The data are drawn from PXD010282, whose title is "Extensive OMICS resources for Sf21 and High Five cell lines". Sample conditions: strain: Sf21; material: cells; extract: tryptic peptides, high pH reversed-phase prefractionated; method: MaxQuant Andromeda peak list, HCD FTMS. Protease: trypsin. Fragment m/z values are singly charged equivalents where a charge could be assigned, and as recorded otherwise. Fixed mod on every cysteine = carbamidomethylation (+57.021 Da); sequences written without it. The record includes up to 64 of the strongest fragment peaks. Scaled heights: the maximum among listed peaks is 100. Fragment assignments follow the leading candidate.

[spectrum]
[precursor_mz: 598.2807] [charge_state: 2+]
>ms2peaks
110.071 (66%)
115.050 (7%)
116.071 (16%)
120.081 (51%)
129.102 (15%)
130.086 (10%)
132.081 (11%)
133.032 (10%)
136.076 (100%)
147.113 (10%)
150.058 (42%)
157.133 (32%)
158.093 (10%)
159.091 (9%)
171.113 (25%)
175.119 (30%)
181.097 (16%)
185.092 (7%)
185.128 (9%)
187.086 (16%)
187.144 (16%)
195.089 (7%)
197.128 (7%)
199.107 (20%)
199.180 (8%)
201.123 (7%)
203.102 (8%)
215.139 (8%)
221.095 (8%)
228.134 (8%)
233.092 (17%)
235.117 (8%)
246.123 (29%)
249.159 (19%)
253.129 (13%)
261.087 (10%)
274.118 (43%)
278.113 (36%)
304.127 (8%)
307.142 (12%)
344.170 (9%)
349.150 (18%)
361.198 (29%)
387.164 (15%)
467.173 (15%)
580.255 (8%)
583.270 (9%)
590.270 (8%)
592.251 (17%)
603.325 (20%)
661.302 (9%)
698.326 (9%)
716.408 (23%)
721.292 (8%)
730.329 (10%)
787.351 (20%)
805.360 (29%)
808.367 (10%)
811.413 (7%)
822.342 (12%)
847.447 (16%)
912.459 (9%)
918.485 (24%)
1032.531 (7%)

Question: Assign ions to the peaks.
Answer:
150.06,y1
221.10,y2
278.11,y3
195.09,b2
590.27,b5
661.30,b6
805.36,b8
730.33,b7-H2O
787.35,b8-H2O
228.13,internal-GLG
110.07,H immonium
120.08,F immonium

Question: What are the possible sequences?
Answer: HGFTFASGLGAM
Estimated probability: 0.99
Runners-up: none close

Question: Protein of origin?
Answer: cystathionine gamma-lyase (LOC118272150, A0A2H1VG61, Spodoptera frugiperda), residues 78 to 89.

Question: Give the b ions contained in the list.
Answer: b2, b5, b6 and b8.

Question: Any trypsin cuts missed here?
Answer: No missed sites.